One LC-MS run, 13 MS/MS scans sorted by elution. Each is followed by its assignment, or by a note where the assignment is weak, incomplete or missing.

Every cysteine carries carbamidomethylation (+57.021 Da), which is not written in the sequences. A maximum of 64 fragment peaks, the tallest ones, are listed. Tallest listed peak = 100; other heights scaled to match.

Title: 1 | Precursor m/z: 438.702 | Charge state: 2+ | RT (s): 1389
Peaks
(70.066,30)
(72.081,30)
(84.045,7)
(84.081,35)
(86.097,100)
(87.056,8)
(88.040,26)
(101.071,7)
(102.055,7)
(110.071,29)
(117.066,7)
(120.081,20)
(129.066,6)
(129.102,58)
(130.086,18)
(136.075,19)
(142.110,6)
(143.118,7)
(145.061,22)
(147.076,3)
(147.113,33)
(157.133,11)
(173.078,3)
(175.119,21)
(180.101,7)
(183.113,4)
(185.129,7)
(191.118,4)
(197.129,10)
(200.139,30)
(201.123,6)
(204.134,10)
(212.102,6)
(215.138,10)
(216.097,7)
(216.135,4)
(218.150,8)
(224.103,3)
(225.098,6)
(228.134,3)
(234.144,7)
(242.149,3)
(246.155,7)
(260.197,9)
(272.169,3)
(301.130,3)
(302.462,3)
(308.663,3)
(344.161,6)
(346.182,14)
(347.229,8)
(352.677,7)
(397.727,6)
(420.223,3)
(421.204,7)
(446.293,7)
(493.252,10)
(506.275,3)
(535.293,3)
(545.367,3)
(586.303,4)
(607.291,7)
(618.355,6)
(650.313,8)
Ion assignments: no ion series assigned
Peptide call: no confident match
Precursor neutral mass: 875.389 Da

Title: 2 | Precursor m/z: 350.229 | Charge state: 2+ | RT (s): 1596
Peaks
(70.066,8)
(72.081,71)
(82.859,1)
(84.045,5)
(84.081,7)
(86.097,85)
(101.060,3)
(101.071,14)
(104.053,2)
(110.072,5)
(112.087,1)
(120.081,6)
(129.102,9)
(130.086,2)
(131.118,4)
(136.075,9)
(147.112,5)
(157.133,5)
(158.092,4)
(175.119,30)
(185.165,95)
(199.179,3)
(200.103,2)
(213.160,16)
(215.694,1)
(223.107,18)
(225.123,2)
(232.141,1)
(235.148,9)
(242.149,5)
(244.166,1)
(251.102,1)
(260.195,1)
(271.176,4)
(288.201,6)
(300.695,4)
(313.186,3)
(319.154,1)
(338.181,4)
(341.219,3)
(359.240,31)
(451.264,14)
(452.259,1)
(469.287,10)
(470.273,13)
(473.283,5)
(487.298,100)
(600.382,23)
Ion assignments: no ion series assigned
Peptide call: not identified
Precursor neutral mass: 698.443 Da

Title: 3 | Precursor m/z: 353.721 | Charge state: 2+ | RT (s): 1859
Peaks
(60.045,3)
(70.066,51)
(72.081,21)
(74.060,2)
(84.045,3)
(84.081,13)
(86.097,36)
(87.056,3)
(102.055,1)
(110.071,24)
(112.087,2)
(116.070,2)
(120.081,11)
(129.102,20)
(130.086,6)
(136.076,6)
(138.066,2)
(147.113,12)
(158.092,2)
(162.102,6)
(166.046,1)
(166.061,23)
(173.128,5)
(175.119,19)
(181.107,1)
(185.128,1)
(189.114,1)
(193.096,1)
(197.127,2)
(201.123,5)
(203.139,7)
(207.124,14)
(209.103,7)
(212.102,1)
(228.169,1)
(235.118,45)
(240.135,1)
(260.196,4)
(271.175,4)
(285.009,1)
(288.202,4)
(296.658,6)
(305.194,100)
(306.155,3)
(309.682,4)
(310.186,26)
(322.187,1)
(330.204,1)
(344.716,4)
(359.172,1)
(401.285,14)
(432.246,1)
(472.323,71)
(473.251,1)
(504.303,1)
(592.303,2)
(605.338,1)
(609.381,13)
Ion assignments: no ion series assigned
Peptide call: no reliable match
Precursor neutral mass: 705.427 Da

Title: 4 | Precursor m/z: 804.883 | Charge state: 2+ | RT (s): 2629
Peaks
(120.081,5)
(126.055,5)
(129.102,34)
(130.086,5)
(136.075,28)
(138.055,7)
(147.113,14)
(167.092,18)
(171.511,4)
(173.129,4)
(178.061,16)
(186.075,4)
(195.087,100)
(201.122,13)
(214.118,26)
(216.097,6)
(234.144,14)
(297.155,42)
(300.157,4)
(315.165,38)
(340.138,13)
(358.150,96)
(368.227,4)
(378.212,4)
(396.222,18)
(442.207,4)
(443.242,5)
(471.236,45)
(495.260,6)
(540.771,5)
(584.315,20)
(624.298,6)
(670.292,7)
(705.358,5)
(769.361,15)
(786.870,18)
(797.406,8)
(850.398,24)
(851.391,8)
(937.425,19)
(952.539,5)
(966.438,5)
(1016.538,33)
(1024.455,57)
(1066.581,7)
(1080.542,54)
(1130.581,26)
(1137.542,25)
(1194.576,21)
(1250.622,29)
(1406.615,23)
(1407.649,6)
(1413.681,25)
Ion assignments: no ion series assigned
Peptide call: unknown
Precursor neutral mass: 1607.751 Da

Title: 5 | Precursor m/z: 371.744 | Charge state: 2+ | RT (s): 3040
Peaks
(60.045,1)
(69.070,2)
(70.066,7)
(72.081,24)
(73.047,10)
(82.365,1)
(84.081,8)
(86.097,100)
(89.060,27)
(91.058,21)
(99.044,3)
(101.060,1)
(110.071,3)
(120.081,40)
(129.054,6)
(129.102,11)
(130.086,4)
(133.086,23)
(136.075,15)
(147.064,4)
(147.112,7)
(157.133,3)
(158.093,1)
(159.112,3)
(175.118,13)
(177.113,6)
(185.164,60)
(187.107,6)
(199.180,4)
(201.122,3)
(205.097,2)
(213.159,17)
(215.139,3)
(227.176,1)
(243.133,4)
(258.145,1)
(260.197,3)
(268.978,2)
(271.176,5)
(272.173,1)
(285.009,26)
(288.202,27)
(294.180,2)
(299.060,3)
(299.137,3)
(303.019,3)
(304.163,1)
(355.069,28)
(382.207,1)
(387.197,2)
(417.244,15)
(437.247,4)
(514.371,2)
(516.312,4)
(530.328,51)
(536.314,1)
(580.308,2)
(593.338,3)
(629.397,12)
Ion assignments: y1 +K 147.112; y2 +I 260.197; y5 +GVN 530.328; y6 +V 629.397; b2 +LV 213.159; y1-H2O 129.102; y1-NH3 130.086; a2 185.164; immonium V 72.081; immonium K-NH3 84.081; immonium L/I 86.097
Peptide call: LVGVNIK
Conf.: 0.20
Lower-ranked matches: LVGVNLK, probability 0.20; LVQGVVK, probability 0.05
Precursor neutral mass: 741.473 Da

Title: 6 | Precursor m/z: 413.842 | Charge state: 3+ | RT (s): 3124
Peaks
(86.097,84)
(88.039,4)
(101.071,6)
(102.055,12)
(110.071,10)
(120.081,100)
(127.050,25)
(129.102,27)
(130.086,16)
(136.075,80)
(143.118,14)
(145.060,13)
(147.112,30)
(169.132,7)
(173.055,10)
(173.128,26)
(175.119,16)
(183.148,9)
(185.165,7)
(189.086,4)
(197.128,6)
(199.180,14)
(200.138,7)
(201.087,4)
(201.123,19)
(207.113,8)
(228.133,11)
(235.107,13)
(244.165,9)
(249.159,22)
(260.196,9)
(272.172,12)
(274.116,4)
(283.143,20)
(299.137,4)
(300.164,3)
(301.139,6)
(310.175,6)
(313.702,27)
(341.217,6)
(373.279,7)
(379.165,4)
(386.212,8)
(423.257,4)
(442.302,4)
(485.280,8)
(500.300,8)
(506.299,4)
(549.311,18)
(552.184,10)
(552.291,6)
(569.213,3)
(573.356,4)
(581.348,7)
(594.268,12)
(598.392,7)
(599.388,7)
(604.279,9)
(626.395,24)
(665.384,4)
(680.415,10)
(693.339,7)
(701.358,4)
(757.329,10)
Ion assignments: no ion series assigned
Peptide call: unassigned
Precursor neutral mass: 1238.504 Da

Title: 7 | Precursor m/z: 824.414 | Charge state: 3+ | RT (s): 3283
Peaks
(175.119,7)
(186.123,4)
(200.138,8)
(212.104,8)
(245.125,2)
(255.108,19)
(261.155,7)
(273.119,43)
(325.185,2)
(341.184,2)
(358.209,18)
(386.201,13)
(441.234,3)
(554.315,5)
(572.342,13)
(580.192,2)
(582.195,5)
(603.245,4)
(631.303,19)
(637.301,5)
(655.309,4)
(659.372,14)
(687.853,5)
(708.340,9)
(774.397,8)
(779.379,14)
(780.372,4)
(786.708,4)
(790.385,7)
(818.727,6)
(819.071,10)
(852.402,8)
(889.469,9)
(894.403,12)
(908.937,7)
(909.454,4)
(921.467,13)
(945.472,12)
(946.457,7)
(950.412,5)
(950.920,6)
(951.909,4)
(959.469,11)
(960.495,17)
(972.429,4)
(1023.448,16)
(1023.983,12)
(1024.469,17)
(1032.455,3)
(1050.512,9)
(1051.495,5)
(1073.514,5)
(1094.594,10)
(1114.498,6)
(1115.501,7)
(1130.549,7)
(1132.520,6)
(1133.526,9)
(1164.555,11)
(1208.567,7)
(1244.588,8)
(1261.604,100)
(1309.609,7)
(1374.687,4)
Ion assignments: no ion series assigned
Peptide call: unidentified
Precursor neutral mass: 2470.220 Da

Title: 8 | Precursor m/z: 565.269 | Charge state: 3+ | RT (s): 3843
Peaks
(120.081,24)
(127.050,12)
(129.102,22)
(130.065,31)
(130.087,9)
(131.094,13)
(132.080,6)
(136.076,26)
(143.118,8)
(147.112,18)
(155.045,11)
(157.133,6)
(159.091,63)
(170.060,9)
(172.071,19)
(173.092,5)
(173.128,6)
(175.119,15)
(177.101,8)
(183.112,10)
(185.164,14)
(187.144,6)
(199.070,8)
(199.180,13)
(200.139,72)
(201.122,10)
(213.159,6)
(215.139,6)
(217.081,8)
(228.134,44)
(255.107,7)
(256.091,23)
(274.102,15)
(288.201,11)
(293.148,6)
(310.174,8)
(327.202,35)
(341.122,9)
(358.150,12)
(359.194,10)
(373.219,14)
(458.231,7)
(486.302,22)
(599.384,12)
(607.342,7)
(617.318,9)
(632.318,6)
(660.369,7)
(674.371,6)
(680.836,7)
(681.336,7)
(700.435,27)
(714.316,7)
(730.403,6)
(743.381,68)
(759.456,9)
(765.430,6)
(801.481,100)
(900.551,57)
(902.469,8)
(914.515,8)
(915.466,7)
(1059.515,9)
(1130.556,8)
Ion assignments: no ion series assigned
Peptide call: none found
Precursor neutral mass: 1692.785 Da
Several fragments fit a peptide of similar m/z: NLVTTIIPTR/2 at m/z 564.34, with y1 175.119; b2 228.134; b3 327.202; y3 373.219; y4 486.302; y5 599.384; y6 700.435; y7 801.481; y8 900.551

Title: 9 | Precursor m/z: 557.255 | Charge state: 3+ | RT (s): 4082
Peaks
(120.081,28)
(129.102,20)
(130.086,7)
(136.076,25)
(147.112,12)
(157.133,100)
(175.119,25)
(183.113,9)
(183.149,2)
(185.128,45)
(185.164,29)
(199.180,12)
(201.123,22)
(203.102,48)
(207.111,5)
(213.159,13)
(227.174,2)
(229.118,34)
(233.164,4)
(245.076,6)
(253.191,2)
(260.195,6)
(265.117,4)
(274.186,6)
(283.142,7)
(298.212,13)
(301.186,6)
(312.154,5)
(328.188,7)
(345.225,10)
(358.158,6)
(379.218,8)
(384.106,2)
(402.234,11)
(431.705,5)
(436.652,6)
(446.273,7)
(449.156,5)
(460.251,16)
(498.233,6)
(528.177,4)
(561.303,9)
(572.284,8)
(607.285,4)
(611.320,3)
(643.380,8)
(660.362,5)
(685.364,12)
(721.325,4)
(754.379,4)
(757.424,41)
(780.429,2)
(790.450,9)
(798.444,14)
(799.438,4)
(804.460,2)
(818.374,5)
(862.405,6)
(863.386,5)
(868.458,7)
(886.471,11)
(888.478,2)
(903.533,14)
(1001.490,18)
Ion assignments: no ion series assigned
Peptide call: no confident match
Precursor neutral mass: 1668.743 Da
Several fragments fit a peptide of similar m/z: LDEPVDWIK/2 at m/z 557.79, with y1 147.112; b2 229.118; y2 260.195; b3 358.158; y3 446.273; y4 561.303; y6 757.424; y7 886.471; y8 1001.490

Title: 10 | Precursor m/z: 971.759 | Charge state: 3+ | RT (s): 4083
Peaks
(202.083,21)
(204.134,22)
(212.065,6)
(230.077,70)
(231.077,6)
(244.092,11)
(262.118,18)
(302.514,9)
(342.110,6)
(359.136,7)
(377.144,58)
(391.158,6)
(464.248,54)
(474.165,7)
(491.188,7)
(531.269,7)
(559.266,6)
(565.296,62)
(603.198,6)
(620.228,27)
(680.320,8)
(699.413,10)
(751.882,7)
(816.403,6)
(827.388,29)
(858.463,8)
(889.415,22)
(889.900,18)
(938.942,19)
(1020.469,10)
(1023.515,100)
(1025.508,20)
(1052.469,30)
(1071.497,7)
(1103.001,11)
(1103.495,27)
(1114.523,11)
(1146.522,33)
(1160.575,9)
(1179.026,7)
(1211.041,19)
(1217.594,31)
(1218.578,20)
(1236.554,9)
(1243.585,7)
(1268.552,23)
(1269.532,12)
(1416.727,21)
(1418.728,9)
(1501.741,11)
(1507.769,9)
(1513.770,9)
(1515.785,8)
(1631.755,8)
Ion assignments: no ion series assigned
Peptide call: unassigned
Precursor neutral mass: 2912.255 Da
Several fragments fit a peptide of similar m/z: NDFNESTYYM[Oxidation]EGNLGHPVFDTPYGK/3 at m/z 971.09, with y2 204.134; b2 230.077; b3 377.144; y4 464.248; b4 491.188; y5 565.296; b5 620.228; y7 827.388; y9 1023.515; y10 1160.575; y11 1217.594; y14 1501.741

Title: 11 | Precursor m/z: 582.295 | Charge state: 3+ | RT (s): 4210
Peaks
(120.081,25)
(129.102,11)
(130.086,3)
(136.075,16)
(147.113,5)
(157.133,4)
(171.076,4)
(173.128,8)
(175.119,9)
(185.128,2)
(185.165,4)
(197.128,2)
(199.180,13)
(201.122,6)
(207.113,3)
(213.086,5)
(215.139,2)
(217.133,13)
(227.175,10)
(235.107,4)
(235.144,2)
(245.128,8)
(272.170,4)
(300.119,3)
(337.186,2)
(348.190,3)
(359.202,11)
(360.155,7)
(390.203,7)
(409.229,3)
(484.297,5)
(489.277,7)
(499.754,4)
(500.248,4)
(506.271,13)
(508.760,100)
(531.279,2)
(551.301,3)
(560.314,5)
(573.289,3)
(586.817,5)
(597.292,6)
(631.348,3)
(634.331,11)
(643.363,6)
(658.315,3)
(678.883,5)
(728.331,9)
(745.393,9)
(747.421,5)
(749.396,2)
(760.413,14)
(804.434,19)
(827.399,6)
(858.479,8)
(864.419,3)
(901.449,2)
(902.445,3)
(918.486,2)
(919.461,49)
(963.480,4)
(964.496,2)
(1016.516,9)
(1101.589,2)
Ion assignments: no ion series assigned
Peptide call: unidentified
Precursor neutral mass: 1743.863 Da

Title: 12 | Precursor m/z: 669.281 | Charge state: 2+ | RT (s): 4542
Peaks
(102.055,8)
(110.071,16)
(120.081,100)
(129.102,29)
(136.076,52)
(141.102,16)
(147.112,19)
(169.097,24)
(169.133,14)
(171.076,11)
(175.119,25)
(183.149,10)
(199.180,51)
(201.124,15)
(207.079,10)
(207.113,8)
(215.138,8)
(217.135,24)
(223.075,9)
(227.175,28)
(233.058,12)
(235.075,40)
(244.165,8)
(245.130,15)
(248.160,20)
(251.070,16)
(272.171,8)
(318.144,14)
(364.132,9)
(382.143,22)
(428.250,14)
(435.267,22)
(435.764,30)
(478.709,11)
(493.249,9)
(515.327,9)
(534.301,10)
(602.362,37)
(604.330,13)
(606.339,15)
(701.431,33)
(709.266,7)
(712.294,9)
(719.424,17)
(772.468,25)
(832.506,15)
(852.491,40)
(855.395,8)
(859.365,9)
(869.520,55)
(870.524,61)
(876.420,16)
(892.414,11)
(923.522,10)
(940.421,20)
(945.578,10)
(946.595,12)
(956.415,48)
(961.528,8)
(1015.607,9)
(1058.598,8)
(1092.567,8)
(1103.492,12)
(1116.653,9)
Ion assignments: no ion series assigned
Peptide call: unidentified
Precursor neutral mass: 1336.547 Da
Several fragments fit a peptide of similar m/z: LLIGQHGILSTPAVSNIIR/3 at m/z 668.06, with y1 175.119; b2 227.175; y4 515.327; y5 602.362; y6 701.431; b7 719.424; y7 772.468; b8 832.506; y8 869.520

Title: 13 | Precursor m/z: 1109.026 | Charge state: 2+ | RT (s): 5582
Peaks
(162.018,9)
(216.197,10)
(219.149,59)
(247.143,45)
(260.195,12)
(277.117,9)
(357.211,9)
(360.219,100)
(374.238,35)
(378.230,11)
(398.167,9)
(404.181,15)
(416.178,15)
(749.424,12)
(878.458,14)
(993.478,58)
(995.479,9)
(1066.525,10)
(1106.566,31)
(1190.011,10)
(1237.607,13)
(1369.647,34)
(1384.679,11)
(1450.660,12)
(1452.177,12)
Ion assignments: no ion series assigned
Peptide call: none found
Precursor neutral mass: 2216.037 Da

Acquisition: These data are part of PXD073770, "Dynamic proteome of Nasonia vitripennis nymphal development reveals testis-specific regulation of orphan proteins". The sample under study is from Nasonia vitripennis. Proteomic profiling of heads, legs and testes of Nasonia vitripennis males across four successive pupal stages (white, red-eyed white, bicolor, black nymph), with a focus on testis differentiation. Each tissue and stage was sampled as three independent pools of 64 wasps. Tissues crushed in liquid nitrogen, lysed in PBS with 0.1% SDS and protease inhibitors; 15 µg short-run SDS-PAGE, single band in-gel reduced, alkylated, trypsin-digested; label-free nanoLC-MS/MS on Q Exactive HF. Enzyme used for proteolysis: trypsin. Instrument used: Q Exactive HF.